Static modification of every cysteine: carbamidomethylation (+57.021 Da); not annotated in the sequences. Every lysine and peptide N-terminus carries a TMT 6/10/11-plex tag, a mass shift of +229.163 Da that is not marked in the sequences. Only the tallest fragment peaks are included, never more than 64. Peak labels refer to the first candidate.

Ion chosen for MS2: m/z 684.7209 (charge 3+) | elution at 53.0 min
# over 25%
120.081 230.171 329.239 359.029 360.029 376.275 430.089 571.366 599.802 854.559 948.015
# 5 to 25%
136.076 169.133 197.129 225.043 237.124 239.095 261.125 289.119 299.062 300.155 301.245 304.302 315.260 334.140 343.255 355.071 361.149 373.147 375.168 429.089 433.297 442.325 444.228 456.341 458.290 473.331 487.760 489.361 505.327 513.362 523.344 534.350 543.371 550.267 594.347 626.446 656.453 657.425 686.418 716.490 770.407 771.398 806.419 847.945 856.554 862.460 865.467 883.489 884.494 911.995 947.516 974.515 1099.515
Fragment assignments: 376.275: y1, 505.327: y2, 865.467: y5, 1099.515: y7, 550.267: y7²⁺, 599.802: y8²⁺, 770.407: y11²⁺, 862.460: y13²⁺, 329.239: b1, 442.325: b2, 513.362: b3, 626.446: b4, 854.559: b6, 301.245: a1, 334.140: VPD(na) internal, 230.171: intact tag
Candidate: VLALLDVPDMTQEK plus a sodium ion in place of a proton (+21.982 Da), site not determined (90%)
Protein match: Golgi-resident adenosine 3',5'-bisphosphate 3'-phosphatase (Bpnt2, D4AD37); Residues: 271-284; Species: Rattus norvegicus

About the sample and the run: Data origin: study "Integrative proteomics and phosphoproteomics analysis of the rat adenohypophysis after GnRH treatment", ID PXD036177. The specimen is from Rattus norvegicus. Conditions of this sample: material: adenohypophysis; multiplexed conditions: negative control and GnRH (gonadorelin) treated. The digesting enzyme was trypsin. Acquisition details: instrument Q Exactive HF, fragmentation HCD.